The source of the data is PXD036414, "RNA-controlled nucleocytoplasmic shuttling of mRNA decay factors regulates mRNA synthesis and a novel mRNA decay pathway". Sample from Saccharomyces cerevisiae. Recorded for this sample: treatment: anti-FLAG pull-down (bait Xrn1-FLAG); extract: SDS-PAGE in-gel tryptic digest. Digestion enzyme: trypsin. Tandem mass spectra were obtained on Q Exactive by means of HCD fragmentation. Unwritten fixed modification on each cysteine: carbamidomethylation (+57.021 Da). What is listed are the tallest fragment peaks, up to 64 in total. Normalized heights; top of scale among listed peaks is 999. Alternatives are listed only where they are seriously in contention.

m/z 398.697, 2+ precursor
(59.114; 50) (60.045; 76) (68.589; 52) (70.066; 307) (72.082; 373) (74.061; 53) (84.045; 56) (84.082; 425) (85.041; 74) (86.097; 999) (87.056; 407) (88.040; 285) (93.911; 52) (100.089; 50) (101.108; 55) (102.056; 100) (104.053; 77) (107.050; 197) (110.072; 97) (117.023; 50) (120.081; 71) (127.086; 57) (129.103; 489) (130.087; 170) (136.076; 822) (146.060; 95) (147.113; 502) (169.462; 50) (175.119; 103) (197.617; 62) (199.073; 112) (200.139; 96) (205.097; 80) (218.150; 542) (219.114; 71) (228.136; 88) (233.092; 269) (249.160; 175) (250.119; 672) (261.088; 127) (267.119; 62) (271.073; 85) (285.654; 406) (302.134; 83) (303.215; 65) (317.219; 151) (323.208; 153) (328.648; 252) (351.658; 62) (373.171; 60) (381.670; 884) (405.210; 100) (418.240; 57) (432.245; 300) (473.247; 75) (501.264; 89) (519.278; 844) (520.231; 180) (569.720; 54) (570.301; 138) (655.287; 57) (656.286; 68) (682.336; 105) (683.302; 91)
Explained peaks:
y(1) +K: 147.113
y(2) +A: 218.150
y(3) +V: 317.219
y(4) +D: 432.245
y(5) +S: 519.278
y(6) +Y: 682.336
y(1)-H2O: 129.103
y(1)-NH3: 130.087
y(2)-H2O: 200.139
y(5)-H2O: 501.264
b(2)-NH3: 261.088
a(1): 87.056
a(2): 250.119
int SDV: 302.134
int SDVA: 373.171
immonium S: 60.045
immonium V: 72.082
immonium K-NH3: 84.082
immonium D: 88.040
immonium K: 101.108
immonium Y: 136.076
Sequence: NYSDVAK - 99%
Modifications: none; Calculated monoisotopic mass: 795.3763 Da; Share of listed intensity explained: 52%; Bond coverage: 6 of 6; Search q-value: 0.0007; Protein's organism: Saccharomyces cerevisiae; Observed mass: 795.379 Da; Order not shown by the fragments: none